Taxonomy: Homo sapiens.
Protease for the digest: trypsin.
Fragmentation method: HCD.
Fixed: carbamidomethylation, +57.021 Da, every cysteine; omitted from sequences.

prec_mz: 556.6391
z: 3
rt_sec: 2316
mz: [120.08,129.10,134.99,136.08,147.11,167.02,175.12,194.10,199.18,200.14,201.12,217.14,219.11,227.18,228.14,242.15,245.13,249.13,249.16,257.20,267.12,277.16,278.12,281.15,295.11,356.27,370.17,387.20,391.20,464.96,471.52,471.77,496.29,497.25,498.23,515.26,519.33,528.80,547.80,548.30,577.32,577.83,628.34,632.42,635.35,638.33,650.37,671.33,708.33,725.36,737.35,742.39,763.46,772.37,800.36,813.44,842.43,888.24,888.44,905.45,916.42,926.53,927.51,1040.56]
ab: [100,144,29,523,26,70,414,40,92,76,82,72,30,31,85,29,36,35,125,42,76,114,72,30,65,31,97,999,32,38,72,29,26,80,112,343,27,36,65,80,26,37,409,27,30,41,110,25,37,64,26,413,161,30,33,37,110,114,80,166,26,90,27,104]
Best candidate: KKVYMLYNLQPDR
Match probability: 99%
Mods: none
Calculated mass: 1666.8865 Da
Precursor mass error: +5.4 ppm
Bonds covered: 10 of 12
Protein match: DNA-directed RNA polymerase III subunit RPC6 (POLR3F, Q9H1D9)
Measured neutral mass: 1666.895 Da
Order not shown by the fragments: P11-D12
Explained peaks:
387.20  y3
136.08  imm Y
175.12  y1
742.39  y6
628.34  y5
515.26  y4
905.45  y7
763.46  b6
129.10  b2²⁺
249.16  int(LY-CO)
277.16  int(LY)
498.23  y4-NH3
650.37  b5
1040.56  b8
370.17  y3-NH3
926.53  b7
228.14  int(NL)
497.25  y4-H2O
267.12  int(YM-CO)
200.14  int(NL-CO)
278.12  int(YN)
217.14  int(ML-CO)
295.11  int(YM)
725.36  y6-NH3
257.20  b2
194.10  y3²⁺
245.13  int(ML)
249.13  y4-H2O²⁺
391.20  int(LYN)
356.27  b3
242.15  int(LQ)
519.33  b4
577.32  b9²⁺